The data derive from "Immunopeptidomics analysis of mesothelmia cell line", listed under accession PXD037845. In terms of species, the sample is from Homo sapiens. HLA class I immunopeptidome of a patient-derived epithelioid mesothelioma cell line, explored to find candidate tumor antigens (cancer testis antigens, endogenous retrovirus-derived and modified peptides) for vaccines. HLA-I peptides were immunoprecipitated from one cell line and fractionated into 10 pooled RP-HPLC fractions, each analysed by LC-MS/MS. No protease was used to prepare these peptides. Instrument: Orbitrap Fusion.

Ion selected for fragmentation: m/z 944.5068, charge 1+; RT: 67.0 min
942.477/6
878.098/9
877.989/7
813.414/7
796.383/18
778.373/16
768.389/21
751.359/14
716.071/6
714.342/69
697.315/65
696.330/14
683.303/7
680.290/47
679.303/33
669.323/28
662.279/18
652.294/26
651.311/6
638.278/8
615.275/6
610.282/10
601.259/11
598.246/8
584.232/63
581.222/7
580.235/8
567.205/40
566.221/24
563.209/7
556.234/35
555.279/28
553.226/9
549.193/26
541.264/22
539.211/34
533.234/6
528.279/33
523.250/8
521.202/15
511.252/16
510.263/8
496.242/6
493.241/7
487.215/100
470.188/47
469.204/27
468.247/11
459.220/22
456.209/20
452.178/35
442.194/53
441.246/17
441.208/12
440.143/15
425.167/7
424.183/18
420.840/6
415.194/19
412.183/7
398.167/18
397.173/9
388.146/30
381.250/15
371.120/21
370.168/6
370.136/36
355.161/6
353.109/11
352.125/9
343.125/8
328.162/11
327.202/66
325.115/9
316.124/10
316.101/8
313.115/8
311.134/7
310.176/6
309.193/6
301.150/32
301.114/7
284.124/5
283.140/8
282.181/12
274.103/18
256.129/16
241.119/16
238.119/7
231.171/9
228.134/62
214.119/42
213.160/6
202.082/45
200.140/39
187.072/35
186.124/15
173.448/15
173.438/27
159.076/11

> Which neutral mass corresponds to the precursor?
M = (m/z − 1.00728) × 1 = 943.500 Da.

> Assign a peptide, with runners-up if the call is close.
GESNVNLVI
Assignment confidence: 0.99

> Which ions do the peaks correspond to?
159.08 = a2; 187.07 = b2; 213.16 = y2-18; 231.17 = y2; 274.10 = b3; 283.14 = int. SNV-18; 301.15 = int. SNV; 327.20 = int. VNL; 328.16 = int. NVN; 370.14 = b4-18; 371.12 = b4-17; 388.15 = b4; 415.19 = int. SNVN; 441.25 = int. NVNL; 459.22 = a5; 469.20 = b5-18; 470.19 = b5-17; 487.22 = b5; 584.23 = b6-17; 601.26 = b6; 696.33 = b7-18; 697.32 = b7-17; 714.34 = b7; 796.38 = b8-17; 813.41 = b8